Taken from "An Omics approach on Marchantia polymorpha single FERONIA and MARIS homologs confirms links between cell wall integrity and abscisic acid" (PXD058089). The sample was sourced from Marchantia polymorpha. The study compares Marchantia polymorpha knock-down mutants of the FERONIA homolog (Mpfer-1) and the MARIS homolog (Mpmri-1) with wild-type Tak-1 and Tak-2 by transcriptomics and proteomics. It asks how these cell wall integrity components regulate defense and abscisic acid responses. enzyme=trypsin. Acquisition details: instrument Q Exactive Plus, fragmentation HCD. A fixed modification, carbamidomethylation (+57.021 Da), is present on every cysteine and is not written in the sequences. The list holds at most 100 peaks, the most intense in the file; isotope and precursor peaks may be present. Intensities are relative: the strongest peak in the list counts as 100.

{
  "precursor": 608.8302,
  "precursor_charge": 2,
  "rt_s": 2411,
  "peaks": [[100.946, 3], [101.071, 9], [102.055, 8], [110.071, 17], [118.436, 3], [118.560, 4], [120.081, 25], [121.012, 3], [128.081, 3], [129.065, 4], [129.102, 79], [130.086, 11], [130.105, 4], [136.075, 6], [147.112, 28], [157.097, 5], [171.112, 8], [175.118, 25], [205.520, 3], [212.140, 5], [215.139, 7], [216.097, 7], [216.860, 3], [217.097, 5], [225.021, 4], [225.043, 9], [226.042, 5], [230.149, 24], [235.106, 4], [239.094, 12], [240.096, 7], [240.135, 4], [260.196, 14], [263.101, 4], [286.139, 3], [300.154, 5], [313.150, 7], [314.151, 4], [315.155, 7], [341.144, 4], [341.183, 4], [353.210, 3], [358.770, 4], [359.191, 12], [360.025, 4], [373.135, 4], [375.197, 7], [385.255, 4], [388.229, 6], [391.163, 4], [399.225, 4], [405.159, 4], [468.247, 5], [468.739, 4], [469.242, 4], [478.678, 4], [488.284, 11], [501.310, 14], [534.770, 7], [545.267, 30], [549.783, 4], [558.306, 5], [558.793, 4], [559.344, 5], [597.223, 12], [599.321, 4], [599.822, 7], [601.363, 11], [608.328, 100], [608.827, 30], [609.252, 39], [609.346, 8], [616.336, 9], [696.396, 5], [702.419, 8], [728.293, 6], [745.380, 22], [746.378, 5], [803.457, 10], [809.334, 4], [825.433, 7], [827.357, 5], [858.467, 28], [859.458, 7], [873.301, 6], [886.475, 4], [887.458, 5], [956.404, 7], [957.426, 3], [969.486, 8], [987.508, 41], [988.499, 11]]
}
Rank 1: TKEIEDLAAAR
Assignment confidence: confident
Mods: none | Matched intensity: 27% | Backbone bonds with an ion: 8 of 10 | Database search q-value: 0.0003 | Observed mass: 1215.646 Da
Annotated peaks: {"175.118": "y1", "388.229": "y4", "501.310": "y5", "616.336": "y6", "745.380": "y7", "858.467": "y8", "987.508": "y9", "558.306": "y10^2", "230.149": "b2", "359.191": "b3", "969.486": "y9-H2O", "212.140": "b2-H2O", "341.183": "b3-H2O", "599.822": "precursor-H2O^2", "608.827": "precursor^2", "300.154": "int. DLA", "102.055": "imm E", "746.378": "y7+i"}